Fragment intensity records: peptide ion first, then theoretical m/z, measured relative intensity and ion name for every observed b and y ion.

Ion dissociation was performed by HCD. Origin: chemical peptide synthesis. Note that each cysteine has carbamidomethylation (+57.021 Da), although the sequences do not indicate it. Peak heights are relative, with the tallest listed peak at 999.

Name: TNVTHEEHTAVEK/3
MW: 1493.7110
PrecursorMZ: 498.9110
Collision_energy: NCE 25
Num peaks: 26
147.113 90 y1
216.098 529 b2
276.155 50 y2
315.166 90 b3
342.687 50 y6^2+
375.224 30 y3
407.209 40 y7^2+
416.214 20 b4
446.261 50 y4
471.730 20 y8^2+
474.712 80 b8^2+
525.236 40 b9^2+
540.259 290 y9^2+
547.309 110 y5
553.273 10 b5
560.755 60 b10^2+
590.783 799 y10^2+
610.289 60 b11^2+
640.318 999 y11^2+
674.810 130 b12^2+
682.315 30 b6
684.367 30 y6
697.339 310 y12^2+
811.358 30 b7
813.410 30 y7
942.453 70 y8

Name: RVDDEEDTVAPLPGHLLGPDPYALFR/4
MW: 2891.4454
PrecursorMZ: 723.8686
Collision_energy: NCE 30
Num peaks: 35
175.119 40 y1
322.187 30 y2
371.204 40 b3
372.662 30 b6^2+
383.716 80 y6^2+
430.175 60 b7^2+
435.271 30 y3
480.699 240 b8^2+
486.231 110 b4
489.756 10 y8^2+
506.309 60 y4
530.233 50 b9^2+
565.752 30 b10^2+
588.326 80 y16^3+
615.273 180 b5
669.372 30 y5
699.880 110 y12^2+
744.316 220 b6
766.425 689 y6
776.917 999 y14^2+
833.459 120 y15^2+
859.343 410 b7
881.452 50 y7
881.986 689 y16^2+
917.504 340 y17^2+
960.391 709 b8
967.038 30 y18^2+
978.504 170 y8
1035.526 450 y9
1059.459 240 b9
1130.496 200 b10
1148.610 270 y10
1261.694 110 y11
1398.753 10 y12
1552.827 30 y14

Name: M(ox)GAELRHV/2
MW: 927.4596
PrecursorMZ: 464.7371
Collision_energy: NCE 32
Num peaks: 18
118.086 130 y1
205.064 519 b2
255.145 290 y2
262.669 40 y4^2+
276.101 250 b3
327.190 70 y5^2+
337.668 50 b6^2+
362.709 220 y6^2+
391.219 150 y7^2+
405.144 80 b4
406.198 140 b7^2+
411.246 300 y3
524.330 759 y4
653.373 999 y5
674.329 160 b6
724.410 639 y6
781.432 809 y7
811.388 50 b7

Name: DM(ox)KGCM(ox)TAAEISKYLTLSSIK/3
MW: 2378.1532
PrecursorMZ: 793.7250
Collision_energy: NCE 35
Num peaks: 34
147.113 999 y1
260.197 370 y2
263.070 430 b2
347.229 300 y3
378.130 40 b6^2+
391.165 90 b3
428.654 100 b7^2+
434.261 390 y4
448.186 50 b4
464.172 160 b8^2+
499.691 130 b9^2+
526.821 140 y9^2+
547.345 260 y5
564.212 110 b10^2+
570.337 200 y10^2+
608.217 100 b5
626.879 120 y11^2+
648.393 480 y6
691.401 60 y12^2+
726.919 120 y13^2+
761.477 529 y7
812.961 60 y15^2+
886.479 60 y16^2+
924.540 969 y8
966.494 50 y17^2+
995.005 210 y18^2+
998.374 80 b9
1052.635 190 y9
1059.053 100 y19^2+
1127.417 130 b10
1139.667 500 y10
1252.751 140 y11
1381.794 50 y12
1452.831 50 y13

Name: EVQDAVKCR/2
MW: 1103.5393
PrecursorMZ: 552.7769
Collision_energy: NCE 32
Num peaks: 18
175.119 140 y1
229.118 210 b2
317.179 140 y5^2+
335.150 330 y2
357.177 70 b3
374.692 120 y6^2+
438.721 779 y7^2+
463.245 669 y3
472.204 60 b4
488.256 340 y8^2+
543.241 100 b5
562.313 490 y4
633.350 599 y5
642.309 30 b6
748.377 999 y6
876.436 829 y7
930.435 20 b8
975.504 10 y8